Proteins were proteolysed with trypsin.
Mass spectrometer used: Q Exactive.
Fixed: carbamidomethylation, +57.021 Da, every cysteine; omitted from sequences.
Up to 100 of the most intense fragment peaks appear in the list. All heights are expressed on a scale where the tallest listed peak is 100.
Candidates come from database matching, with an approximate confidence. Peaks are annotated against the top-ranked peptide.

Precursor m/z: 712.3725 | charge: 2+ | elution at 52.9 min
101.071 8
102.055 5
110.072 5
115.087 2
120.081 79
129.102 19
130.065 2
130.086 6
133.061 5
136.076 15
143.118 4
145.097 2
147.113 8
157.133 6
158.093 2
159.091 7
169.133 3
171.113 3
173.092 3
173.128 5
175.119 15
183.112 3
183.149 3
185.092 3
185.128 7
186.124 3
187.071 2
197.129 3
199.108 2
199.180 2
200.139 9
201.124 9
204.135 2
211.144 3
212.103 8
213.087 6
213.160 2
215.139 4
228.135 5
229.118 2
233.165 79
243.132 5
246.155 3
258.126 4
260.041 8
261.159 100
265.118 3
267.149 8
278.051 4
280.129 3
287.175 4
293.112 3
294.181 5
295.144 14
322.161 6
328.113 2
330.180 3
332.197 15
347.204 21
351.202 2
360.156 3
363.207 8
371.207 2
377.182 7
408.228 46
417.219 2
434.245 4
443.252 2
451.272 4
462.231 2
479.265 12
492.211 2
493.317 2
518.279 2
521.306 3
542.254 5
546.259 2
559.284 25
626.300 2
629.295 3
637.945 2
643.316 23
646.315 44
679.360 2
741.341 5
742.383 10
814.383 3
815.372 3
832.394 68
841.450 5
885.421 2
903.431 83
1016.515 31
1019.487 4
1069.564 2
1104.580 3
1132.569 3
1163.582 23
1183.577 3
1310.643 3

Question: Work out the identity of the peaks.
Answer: imm F (120.081), internal TA-CO (145.097), internal IA-CO (157.133), y1-NH3 (158.093), imm W (159.091), internal TA (173.092), y1 (175.119), internal SP (185.092), internal IA (185.128), internal PD (213.087), a2 (233.165), y2 (246.155), internal AW (258.126), b2 (261.159), internal FF-CO (267.149), internal FF (295.144), y3-NH3 (330.180), internal FIA (332.197), y3 (347.204), internal IAW (371.207), b3 (408.228), y4 (462.231), internal FFIA (479.265), a4 (493.317), internal FIAW (518.279), b4 (521.306), y5-NH3 (542.254), y5 (559.284), y6 (646.315), y7-H2O (814.383), y7-NH3 (815.372), y7 (832.394), y8-H2O (885.421), y8 (903.431), y9 (1016.515), y10 (1163.582), y11 (1310.643)

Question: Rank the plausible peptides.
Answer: IFFIAWSPDTAR
Chance of being right: 99%
Other candidates: n/a

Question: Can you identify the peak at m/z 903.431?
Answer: The peak at m/z 903.431 is the ion y8, which here means the last 8 residues (AWSPDTAR), charge 1+.

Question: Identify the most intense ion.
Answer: The peak at m/z 261.159 is assigned to b2, which represents the first 2 residues (IF), charge 1+.

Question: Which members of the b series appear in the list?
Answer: b2, b3 and b4.